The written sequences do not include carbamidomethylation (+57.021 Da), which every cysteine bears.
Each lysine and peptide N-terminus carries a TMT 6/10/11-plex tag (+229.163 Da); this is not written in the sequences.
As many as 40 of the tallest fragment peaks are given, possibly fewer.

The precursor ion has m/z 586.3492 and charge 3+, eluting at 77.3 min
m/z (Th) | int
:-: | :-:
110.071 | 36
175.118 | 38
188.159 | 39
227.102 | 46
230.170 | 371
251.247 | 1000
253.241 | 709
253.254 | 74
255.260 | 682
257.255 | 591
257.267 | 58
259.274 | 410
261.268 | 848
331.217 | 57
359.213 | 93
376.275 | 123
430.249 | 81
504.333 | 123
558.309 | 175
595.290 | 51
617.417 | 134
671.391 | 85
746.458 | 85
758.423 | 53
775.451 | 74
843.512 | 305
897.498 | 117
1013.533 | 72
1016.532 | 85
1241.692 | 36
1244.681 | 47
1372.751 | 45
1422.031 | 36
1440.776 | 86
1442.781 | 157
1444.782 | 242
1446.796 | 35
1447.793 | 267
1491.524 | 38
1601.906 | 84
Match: EAQLSRPEIQK - high
Calculated monoisotopic mass: 1756.0249 Da | Intensity explained: 23% | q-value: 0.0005 | Protein: Uncharacterized protein (MGAL_10B048345, A0A8B6EE40) | Protein's organism: Mytilus galloprovincialis | Observed mass: 1756.026 Da | Order taken from the database: none
Fragment annotation: 230.170: cleaved tag | 331.217: a1 | 359.213: b1 | 376.275: y1 | 430.249: b2 | 504.333: y2 | 558.309: b3 | 617.417: y3 | 671.391: b4 | 746.458: y4 | 758.423: b5 | 843.512: y5 | 897.498: b6-NH3

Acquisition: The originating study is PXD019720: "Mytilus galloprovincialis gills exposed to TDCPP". The analysed material came from Mytilus galloprovincialis. Conditions of this sample: run type: fraction series; material: gills; mixed conditions: control, solvent control (acetone) and TDCPP 10 µg/L at 7 and 28 days; extract: high pH reversed-phase peptide fraction; fraction: fraction 4. Proteins were digested with trypsin. For these measurements the instrument was LTQ Orbitrap Elite.